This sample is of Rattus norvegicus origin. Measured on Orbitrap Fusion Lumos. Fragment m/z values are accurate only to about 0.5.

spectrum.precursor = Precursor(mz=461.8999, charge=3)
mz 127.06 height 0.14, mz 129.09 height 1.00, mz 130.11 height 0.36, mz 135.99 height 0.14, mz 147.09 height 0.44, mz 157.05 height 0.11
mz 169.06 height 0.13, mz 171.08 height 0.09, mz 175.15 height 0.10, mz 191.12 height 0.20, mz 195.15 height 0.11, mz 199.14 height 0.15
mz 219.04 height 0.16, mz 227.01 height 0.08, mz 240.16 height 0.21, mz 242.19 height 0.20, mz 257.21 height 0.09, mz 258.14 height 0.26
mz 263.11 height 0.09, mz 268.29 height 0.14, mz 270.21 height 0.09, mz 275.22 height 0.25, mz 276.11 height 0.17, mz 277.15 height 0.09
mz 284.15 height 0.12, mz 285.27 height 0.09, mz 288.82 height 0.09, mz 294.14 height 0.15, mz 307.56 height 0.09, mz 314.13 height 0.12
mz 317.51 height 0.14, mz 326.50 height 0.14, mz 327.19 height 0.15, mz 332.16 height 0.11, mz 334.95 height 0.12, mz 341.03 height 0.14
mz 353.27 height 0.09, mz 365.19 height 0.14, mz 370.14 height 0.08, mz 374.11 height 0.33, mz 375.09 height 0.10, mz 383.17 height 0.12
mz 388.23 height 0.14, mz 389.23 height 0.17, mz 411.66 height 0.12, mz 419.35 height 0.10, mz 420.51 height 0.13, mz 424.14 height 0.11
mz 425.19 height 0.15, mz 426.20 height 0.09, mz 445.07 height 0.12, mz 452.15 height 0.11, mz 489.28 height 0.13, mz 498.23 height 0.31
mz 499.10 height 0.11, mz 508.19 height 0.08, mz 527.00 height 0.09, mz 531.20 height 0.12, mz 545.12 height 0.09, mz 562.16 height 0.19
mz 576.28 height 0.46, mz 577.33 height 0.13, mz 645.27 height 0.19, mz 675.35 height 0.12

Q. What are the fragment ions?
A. 147.09 [y1 +K], 275.22 [y2 +K], 388.23 [y3 +L], 489.28 [y4 +T], 576.28 [y5 +S], 675.35 [y6 +V], 411.66 [y7 2+ +M(ox)], 527.00 [y9 2+ +DD], 219.04 [b2 +M(ox)A], 332.16 [b3 +L], 562.16 [b5 +DD], 129.09 [y1-H2O], 258.14 [y2-NH3], 314.13 [b3-H2O], 577.33 [y5 iso1]

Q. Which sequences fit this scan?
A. {"M(ox)ALDDM(ox)VSTLKK": "very high, 99%"}

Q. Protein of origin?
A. T-complex protein 1 subunit gamma (Cct3, Q6P502), residues 128 to 139.

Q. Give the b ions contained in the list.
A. b2, b3 and b5.

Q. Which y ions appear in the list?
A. y1, y2, y3, y4, y5, y6, y7 and y9.